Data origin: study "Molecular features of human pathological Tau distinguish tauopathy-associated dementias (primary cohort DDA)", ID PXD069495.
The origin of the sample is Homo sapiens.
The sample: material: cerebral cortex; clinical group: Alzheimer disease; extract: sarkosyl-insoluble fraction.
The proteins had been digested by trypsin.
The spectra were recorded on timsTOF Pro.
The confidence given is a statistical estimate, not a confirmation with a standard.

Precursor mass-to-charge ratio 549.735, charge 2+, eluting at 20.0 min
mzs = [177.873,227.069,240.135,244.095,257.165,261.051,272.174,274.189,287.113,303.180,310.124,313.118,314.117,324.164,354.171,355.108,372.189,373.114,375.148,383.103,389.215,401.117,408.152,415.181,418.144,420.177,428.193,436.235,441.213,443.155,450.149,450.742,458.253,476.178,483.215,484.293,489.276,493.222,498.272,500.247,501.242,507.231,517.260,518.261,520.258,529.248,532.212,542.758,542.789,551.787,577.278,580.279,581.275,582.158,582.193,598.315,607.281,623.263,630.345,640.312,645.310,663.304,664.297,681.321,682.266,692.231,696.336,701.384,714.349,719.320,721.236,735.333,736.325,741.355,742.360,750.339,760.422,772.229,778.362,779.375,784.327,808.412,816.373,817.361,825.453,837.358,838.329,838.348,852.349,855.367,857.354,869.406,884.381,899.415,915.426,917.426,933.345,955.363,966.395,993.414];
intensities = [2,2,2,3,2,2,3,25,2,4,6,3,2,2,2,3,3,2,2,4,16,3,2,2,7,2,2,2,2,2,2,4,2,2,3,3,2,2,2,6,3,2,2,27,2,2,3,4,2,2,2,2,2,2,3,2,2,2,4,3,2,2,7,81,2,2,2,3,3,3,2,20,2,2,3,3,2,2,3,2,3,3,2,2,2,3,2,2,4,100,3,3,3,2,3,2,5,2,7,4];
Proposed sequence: DQC(+71.04)YEDVR (99%)
Modifications: propionamide on C3 | Formula: C44H67N13O18S | Share of listed intensity explained: 60% | Protein: Coronin-1A (CORO1A, P31146) | Protein positions: 22-29
Explained peaks: y6 at 855.37, y5 at 681.32, y4 at 518.26, y2 at 274.19, y3 at 389.22, b3 at 418.14, y7-NH3 at 966.40, y5-NH3 at 664.30, y4-H2O at 500.25, internal C(+71.04)YED at 582.19, y4-NH3 at 501.24, b2 at 244.10, b3-NH3 at 401.12, y7-H2O++ at 483.22, y3-NH3 at 372.19, y6-H2O at 837.36, b5-H2O at 692.23, y5-H2O at 663.30, b2-NH3 at 227.07, y2-NH3 at 257.17, y6-NH3 at 838.35, y6++ at 428.19